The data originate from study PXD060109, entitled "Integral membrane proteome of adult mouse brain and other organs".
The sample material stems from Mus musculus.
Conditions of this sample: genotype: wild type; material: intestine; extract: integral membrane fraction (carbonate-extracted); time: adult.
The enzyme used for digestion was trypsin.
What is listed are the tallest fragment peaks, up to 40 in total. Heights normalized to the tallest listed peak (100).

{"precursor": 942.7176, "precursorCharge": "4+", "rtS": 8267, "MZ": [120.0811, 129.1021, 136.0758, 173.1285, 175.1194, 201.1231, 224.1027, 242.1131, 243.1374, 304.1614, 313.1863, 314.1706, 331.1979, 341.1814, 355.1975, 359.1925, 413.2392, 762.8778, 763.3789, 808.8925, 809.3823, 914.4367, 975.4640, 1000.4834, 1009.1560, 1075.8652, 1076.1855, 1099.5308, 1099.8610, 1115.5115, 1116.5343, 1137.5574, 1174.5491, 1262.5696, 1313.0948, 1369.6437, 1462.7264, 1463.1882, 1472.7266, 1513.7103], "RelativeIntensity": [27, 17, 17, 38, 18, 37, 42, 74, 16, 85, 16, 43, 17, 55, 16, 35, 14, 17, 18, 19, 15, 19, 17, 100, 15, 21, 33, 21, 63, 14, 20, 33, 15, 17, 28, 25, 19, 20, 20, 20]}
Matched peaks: y1 = 175.1194, y2 = 304.1614, y8 = 1000.4834, y9 = 1115.5115, y10 = 1262.5696, y13^2 = 808.8925, y15^2 = 914.4367, y18^2 = 1116.5343, y21^2 = 1313.0948, y22^2 = 1369.6437, y24^3 = 975.4640, y25^3 = 1009.1560, y27^3 = 1075.8652, y28^3 = 1099.5308, b4 = 359.1925, b3-18 = 242.1131, b4-18 = 341.1814, a4 = 331.1979, internal TV-28 = 173.1285, internal TV = 201.1231, internal PEK = 355.1975, Imm-F = 120.0811, Imm-Y = 136.0758, y28^3+i = 1099.8610
Peptide call: GTTVIASLTSVLYDDKEFPNPEKFDPSHFLDER (prob. 90%)
Calculated monoisotopic mass: 3766.8366 Da | Mass error: +1.2 ppm | Matched intensity: 69% | Bond coverage: 15 of 32 | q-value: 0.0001 | From protein: unspecific monooxygenase (Cyp2c65, Q148B1) | Location: 384-416 | Stretches of unproven order: G1-V4, S7-L8, S10-V11, Y13-D15, K16-F18, P19-N20, P21-K23, P26-D31